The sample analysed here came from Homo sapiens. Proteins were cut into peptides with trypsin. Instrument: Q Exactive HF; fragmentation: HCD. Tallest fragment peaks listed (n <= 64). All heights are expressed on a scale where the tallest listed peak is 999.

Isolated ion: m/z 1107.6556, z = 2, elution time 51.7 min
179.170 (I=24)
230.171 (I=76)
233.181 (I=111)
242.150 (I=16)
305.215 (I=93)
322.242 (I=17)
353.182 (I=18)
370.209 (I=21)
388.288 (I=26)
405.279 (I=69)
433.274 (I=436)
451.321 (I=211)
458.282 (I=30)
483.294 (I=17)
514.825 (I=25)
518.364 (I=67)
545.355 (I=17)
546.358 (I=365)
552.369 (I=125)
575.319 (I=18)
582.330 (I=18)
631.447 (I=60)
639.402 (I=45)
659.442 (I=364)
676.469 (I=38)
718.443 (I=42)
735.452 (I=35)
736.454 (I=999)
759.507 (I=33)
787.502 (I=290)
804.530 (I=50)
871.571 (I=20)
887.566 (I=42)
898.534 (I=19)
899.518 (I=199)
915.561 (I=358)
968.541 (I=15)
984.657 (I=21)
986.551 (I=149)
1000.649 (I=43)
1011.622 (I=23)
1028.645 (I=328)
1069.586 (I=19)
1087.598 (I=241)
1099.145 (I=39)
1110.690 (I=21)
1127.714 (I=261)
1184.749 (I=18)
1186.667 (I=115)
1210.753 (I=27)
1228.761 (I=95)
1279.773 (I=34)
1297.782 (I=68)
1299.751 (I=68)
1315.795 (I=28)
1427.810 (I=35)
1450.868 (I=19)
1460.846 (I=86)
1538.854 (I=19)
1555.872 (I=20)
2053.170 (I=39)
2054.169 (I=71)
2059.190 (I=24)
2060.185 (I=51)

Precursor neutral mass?
By the relation M = (m/z − 1.00728) × 2, M is 2213.297 Da.

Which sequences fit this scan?
[TMTpro]-QLLQQLVTSYPSTK[TMTpro] (confidence 99%)

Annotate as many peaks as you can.
736.454 (y4), 433.274 (b1), 546.358 (b2), 659.442 (b3), 915.561 (b5), 1028.645 (b6), 787.502 (b4), 1127.714 (b7), 1087.598 (y7), 451.321 (y1), 899.518 (y5), 986.551 (y6), 552.369 (y2), 1186.667 (y8), 1228.761 (b8), 305.215 (intact tag), 1460.846 (b10-H2O), 405.279 (a1), 1297.782 (b9-H2O), 1299.751 (y9), 518.364 (a2), 631.447 (a3), 639.402 (y3), 1000.649 (a6), 718.443 (y4-H2O), 887.566 (a5), 1099.145 (precursor-NH3++), 1427.810 (y10), 759.507 (a4), 1315.795 (b9), 1210.753 (b8-H2O), 1011.622 (b6-NH3), 370.209 (internal LQQ), 1110.690 (b7-NH3), 1555.872 (y11), 1069.586 (y7-H2O), 898.534 (b5-NH3), 1538.854 (y11-NH3), 483.294 (internal LLQQ), 242.150 (internal LQ), 968.541 (y6-H2O)

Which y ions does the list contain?
y1, y2, y3, y4, y5, y6, y7, y8, y9, y10 and y11.

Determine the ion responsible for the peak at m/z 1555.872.
Ion y11 is the peak at m/z 1555.872: the last 11 residues (QQLVTSYPSTK), charge 1+.